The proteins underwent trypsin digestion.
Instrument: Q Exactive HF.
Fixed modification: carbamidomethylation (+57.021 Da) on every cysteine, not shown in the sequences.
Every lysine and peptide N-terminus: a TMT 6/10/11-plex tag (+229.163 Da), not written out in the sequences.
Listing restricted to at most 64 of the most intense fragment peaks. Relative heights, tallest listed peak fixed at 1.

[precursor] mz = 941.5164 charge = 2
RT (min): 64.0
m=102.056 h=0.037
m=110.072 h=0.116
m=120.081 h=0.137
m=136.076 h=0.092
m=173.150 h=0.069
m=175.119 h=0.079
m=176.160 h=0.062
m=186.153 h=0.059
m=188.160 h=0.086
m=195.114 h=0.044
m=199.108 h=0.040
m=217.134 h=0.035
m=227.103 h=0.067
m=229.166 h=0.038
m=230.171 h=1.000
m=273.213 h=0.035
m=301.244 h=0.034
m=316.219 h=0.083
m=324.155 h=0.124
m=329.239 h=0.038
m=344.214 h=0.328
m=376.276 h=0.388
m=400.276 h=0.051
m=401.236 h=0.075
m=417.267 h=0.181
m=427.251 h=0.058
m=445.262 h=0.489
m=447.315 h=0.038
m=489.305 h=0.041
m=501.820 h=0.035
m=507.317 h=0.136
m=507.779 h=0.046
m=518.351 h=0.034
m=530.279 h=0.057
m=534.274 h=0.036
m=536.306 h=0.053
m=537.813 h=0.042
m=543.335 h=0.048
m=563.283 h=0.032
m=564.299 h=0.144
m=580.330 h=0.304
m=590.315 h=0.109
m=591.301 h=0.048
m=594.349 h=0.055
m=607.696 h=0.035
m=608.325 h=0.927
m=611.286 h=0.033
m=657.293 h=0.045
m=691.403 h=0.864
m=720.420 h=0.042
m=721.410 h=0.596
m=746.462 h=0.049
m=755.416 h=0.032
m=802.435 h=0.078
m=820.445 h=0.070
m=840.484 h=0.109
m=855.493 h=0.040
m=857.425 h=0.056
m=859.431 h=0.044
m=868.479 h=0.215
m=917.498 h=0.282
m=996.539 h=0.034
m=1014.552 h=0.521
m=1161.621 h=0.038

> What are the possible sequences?
NTYIFPPEPSMK 99%

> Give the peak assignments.
230.171 = whole tag | 608.325 = b3 | 691.403 = y4 | 721.410 = b4 | 1014.552 = y7 | 445.262 = b2 | 376.276 = y1 | 344.214 = b1 | 580.330 = a3 | 917.498 = y6 | 868.479 = b5 | 417.267 = a2 | 120.081 = F immonium | 507.317 = y2 | 324.155 = internal-PPE | 590.315 = b3-H2O | 840.484 = a5 | 136.076 = Y immonium | 316.219 = a1 | 802.435 = y5-H2O | 820.445 = y5 | 227.103 = internal-PE | 427.251 = b2-H2O | 594.349 = y3 | 591.301 = b3-NH3 | 507.779 = y7++ | 195.114 = internal-PP | 489.305 = y2-H2O | 199.108 = internal-PE-CO | 1161.621 = y8 | 102.056 = E immonium | 996.539 = y7-H2O

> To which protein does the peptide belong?
Methylmalonyl-CoA mutase, mitochondrial (Mmut, P16332), residues 227 to 238.